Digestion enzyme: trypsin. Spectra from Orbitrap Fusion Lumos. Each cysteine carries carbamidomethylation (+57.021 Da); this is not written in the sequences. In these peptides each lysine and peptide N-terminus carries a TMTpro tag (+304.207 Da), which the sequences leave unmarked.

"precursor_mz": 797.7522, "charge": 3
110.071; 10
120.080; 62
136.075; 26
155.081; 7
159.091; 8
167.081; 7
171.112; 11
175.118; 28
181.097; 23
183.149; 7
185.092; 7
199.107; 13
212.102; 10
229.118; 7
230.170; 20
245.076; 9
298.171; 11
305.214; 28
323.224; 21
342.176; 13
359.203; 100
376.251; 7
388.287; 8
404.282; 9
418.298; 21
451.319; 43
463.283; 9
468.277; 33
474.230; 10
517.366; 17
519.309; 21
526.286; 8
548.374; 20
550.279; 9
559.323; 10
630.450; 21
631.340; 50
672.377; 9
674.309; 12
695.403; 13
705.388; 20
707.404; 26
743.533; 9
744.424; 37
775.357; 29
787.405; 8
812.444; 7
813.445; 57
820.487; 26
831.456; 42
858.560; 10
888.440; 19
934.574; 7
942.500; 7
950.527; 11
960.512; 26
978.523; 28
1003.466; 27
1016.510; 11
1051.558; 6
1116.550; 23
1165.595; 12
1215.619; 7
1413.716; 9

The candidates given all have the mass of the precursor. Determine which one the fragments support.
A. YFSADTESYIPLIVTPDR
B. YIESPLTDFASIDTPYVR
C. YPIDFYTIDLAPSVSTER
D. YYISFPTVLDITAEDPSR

Option D. Series b and y, matched ions: 3 for A, 2 for B, 2 for C and 15 for D.

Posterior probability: 0.99
Labelled peaks: y3 359.203; imm(F) 120.080; b4-H2O 813.445; b2 631.340; b4 831.456; b3 744.424; b1 468.277; y7 775.357; y1 175.118; cleaved tag 305.214; b5 978.523; y9 1003.466; imm(Y) 136.075; b5-H2O 960.512; y10 1116.550; PT-H2O internal 181.097; y8 888.440; y3-NH3 342.176; PT internal 199.107; y6 674.309; a5 950.527; PT-CO internal 171.112; y4 474.230; ED internal 245.076; y13 1413.716; PTVLD internal 526.286; PS-H2O internal 167.081; y11 1215.619; LD internal 229.118; PS internal 185.092